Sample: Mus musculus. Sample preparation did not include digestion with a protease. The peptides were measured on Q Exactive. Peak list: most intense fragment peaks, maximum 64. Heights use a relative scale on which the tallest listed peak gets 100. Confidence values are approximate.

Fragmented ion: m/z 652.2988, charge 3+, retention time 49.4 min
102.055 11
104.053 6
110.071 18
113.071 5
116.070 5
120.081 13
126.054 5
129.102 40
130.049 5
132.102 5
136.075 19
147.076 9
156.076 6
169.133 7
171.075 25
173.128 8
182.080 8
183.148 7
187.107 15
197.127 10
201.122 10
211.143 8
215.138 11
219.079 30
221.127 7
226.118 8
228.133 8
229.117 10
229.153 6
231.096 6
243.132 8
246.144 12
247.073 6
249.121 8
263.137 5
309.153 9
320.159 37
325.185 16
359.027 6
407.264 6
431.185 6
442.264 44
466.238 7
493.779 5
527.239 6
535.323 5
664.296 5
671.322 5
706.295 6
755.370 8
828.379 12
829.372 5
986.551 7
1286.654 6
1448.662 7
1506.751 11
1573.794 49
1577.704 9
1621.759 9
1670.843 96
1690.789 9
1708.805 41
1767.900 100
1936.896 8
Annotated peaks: 132.102: y1 +L | 527.239: y4 +HEE | 664.296: y5 +H | 1506.751: y13 | 1621.759: y14 +D | 1708.805: y15 +S | 247.073: b2 +DM | 243.132: y2-H2O | 1690.789: y15-H2O | 706.295: b13-NH3(2+) | 219.079: a2 | 102.055: imm E | 104.053: imm M | 110.071: imm H
Putative peptide: DMSDSGKLESLQHHEEL
Estimated probability: 90%
Monoisotopic mass: 1953.8738 Da
Explained intensity: 19%
Backbone bonds with an ion: 6 of 16
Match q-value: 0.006
Source protein: ATP-dependent 6-phosphofructokinase, platelet type (Pfkp, Q9WUA3)
Position in protein: 768-784